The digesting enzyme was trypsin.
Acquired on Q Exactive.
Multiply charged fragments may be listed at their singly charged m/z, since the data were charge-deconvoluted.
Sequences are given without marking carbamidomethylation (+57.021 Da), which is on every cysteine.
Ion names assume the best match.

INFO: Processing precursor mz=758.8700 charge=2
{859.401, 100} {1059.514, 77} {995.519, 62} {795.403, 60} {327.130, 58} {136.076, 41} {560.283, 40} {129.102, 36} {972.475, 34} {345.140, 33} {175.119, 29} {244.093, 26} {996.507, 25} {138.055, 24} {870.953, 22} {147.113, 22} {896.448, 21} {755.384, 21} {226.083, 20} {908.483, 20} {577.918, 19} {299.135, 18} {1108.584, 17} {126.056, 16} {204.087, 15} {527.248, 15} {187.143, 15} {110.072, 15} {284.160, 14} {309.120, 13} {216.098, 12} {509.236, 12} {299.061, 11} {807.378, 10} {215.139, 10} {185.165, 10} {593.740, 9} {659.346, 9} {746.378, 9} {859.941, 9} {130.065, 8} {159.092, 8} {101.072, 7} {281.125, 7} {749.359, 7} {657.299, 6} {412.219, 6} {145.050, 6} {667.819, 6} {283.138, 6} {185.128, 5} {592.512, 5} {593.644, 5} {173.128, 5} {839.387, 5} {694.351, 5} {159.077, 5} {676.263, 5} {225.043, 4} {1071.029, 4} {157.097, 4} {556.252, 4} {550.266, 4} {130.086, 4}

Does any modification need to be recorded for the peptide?
Affirmative: oxidation on M10.

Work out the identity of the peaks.
175.119 y1, 556.252 y4, 657.299 y5, 859.401 y7, 972.475 y8, 1059.514 y9, 694.351 y12^2, 244.093 b2, 345.140 b3, 795.403 y7-CH4SO, 908.483 y8-CH4SO, 995.519 y9-CH4SO, 226.083 b2-H2O, 327.130 b3-H2O, 527.248 b5-H2O, 216.098 a2, 136.076 immonium Y

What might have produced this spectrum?
ENTLSITTTM[Oxidation]AYR
Estimated probability: 99%
Not ruled out: none

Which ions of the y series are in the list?
y1, y4, y5, y7, y8, y9 and y12.